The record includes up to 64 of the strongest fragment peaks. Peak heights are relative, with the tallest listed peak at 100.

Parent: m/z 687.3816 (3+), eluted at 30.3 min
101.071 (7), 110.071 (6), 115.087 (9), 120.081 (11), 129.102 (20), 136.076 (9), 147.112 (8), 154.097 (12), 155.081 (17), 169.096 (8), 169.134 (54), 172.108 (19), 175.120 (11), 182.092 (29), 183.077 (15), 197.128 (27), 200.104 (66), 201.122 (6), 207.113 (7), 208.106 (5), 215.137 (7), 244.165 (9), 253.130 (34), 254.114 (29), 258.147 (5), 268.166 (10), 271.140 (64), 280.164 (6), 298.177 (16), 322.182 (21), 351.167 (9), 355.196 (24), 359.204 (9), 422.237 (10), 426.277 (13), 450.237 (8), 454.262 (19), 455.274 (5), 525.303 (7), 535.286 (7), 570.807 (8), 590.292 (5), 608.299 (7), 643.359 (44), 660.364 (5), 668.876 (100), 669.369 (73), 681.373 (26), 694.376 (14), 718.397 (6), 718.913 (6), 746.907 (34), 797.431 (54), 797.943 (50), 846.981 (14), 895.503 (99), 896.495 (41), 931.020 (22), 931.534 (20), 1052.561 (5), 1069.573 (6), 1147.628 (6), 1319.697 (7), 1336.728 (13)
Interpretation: QAAPVTGVPVAPTLDQRPSR
Match probability: 99%
Modified residues: none
Molecular formula: C89H150N28O28
Theoretical neutral mass: 2059.1174 Da
Matched intensity: 73%
Backbone bonds with an ion: 12 of 19
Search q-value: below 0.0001
Neutral mass: 2059.123 Da
Identified fragments: 175.120 y1; 359.204 y3; 643.359 y5; 322.182 y5^2+; 1069.573 y9; 535.286 y9^2+; 570.807 y10^2+; 1336.728 y12; 668.876 y12^2+; 718.397 y13^2+; 746.907 y14^2+; 797.431 y15^2+; 846.981 y16^2+; 895.503 y17^2+; 931.020 y18^2+; 200.104 b2; 271.140 b3; 1052.561 y9-NH3; 1319.697 y12-NH3; 660.364 y12-NH3^2+; 182.092 b2-H2O; 183.077 b2-NH3; 253.130 b3-H2O; 254.114 b3-NH3; 351.167 b4-NH3; 450.237 b5-NH3; 608.299 b7-NH3; 101.071 a1; 172.108 a2; 681.373 precursor-H2O^3+; 169.096 int(AP); 169.134 int(PV-CO); 197.128 int(PV); 201.122 int(VT); 215.137 int(TL); 258.147 int(VTG); 268.166 int(APV); 280.164 int(PVT-H2O); 298.177 int(PVT); 355.196 int(PVTG); 454.262 int(PVTGV)

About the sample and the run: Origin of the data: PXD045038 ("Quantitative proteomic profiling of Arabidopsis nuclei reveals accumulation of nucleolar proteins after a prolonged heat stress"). Species: Arabidopsis thaliana. Sample conditions: strain: Col-0; material: seedling nuclei; time: 15-day-old seedlings; medium: MS medium with 1% sucrose; extract: nuclear protein extract. Enzymatic digestion was performed using trypsin. For these measurements the instrument was Q Exactive Plus.